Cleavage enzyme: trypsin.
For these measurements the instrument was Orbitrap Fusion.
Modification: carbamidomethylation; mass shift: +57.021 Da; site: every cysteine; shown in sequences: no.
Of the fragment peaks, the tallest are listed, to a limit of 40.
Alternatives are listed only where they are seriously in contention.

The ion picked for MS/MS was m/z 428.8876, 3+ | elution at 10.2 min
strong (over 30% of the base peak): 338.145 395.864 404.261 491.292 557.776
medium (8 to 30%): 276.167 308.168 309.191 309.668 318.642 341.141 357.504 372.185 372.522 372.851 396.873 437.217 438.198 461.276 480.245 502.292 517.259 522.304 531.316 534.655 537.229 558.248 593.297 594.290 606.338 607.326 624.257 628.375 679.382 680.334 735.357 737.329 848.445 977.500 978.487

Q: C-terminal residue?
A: Arginine (R)

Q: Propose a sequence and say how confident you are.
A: {"VAHELEDSKTR": "99%"}

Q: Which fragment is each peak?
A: {"276.17": "y2", "308.17": "b3", "338.15": "internal AHE", "372.19": "y9+++", "395.86": "y10+++", "404.26": "y3", "437.22": "b4", "480.25": "y8-H2O++", "491.29": "y4", "557.78": "y9++", "593.30": "y10++", "735.36": "y6", "848.45": "y7", "977.50": "y8"}